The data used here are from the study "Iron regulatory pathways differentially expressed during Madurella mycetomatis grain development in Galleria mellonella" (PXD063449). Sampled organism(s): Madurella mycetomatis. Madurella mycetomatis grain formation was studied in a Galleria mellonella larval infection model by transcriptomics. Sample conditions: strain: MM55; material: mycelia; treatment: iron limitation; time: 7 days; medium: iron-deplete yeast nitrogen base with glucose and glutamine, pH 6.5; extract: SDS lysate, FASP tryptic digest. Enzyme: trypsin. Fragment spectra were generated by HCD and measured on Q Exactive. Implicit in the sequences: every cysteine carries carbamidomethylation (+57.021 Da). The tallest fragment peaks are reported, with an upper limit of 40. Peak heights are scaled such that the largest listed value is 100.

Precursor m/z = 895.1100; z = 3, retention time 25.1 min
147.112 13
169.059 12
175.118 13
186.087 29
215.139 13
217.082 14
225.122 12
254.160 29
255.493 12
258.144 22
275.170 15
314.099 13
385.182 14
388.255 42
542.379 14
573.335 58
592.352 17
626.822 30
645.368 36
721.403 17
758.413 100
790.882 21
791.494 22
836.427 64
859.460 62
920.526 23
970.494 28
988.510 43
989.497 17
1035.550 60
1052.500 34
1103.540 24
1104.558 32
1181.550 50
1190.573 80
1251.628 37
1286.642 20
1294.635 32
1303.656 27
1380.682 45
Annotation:
y1 147.112
internal GQ 186.087
internal SE 217.082
internal PR 254.160
y2-17 258.144
y2 275.170
y3 388.255
y5 573.335
internal PRPAGL 592.352
y7 758.413
b8 791.494
y8 859.460
b9 920.526
y9-18 970.494
y9 988.510
b10 1035.550
y10 1103.540
b11-18 1104.558
y11 1190.573
b12 1251.628
y12-17 1286.642
y12 1303.656
b13 1380.682
Best candidate: AKPRPAGLEDSEELSDETGQGQLQK
Probability correct: 0.99
Next best: none
Modifications: none | Elemental formula: C111H183N33O44 | Calculated mass: 2682.3097 Da | Error: -0.6 ppm | Share of listed intensity explained: 68% | Cleavages seen: 14 of 24 | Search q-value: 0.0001